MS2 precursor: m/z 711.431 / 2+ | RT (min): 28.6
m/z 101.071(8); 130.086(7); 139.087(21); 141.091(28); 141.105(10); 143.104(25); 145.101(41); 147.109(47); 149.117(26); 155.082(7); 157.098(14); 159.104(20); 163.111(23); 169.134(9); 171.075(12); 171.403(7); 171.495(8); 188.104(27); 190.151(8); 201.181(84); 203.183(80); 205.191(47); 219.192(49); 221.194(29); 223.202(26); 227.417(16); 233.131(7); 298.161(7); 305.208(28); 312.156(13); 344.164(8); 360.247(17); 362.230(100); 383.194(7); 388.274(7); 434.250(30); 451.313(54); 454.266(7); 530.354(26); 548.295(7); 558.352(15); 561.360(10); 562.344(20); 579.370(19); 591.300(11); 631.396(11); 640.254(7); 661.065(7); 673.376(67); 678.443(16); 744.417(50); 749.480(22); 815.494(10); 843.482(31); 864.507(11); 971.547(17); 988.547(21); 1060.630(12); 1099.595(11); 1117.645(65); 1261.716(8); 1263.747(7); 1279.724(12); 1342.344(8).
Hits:
  (itraq8)-GPVDAVQK(itraq8) | near certain
Modifications: an iTRAQ 8-plex tag on the N-terminus and an iTRAQ 8-plex tag on K8
Calculated mass: 1420.8499 Da
Explained intensity: 35%
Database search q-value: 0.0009
Residues the ladder does not order: P2-V3
Peak labels: [(451.31, "y1"), (579.37, "y2"), (678.44, "y3"), (749.48, "y4"), (864.51, "y5"), (1060.63, "y7"), (362.23, "b1"), (558.35, "b3"), (673.38, "b4"), (744.42, "b5"), (843.48, "b6"), (971.55, "b7"), (561.36, "y2-18"), (562.34, "y2-17"), (530.35, "a3"), (815.49, "a6"), (312.16, "int. PVD"), (383.19, "int. PVDA"), (101.07, "imm Q")]

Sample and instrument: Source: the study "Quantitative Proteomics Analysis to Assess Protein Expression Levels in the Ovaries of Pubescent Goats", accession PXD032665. Taxon: Capra hircus. Sample details: strain: Anhui white goat; material: ovary; itraq mix: prepubertal and pubertal ovaries. The peptides come from proteins digested with trypsin. The spectra were recorded on Q Exactive HF.